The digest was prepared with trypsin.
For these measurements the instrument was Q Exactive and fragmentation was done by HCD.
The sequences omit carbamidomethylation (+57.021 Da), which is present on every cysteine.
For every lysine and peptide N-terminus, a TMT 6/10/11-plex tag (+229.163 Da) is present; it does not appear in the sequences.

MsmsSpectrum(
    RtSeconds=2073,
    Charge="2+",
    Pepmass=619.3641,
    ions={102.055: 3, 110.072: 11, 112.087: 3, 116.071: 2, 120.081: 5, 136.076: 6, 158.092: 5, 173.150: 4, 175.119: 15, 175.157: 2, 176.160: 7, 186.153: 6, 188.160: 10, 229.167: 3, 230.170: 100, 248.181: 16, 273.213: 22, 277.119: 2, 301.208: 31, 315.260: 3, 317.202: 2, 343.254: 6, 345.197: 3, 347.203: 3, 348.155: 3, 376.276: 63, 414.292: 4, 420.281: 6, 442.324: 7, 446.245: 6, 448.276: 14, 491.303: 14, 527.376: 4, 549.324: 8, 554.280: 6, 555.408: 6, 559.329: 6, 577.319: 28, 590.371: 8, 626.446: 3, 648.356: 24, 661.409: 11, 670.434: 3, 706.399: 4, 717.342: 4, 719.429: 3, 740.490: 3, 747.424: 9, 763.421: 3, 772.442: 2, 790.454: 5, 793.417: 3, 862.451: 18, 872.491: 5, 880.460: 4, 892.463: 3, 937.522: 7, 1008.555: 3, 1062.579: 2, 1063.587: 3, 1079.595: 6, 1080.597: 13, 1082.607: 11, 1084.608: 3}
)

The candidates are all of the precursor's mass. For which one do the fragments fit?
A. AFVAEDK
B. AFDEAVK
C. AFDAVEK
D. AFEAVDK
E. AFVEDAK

Candidate D. Series b and y, matched ions: 8 for A, 6 for B, 6 for C, 12 for D and 6 for E.

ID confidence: very strong
Interpreted peaks:
- imm. E, 102.055
- imm. F, 120.081
- tag ion, 230.170
- a1, 273.213
- int FE, 277.119
- b1, 301.208
- int FEA, 348.155
- y1, 376.276
- a2, 420.281
- b2, 448.276
- y2, 491.303
- a3, 549.324
- b3, 577.319
- y3, 590.371
- b4, 648.356
- y4, 661.409
- a5, 719.429
- b5, 747.424
- y5-H2O, 772.442
- y5, 790.454
- b6, 862.451
- y6, 937.522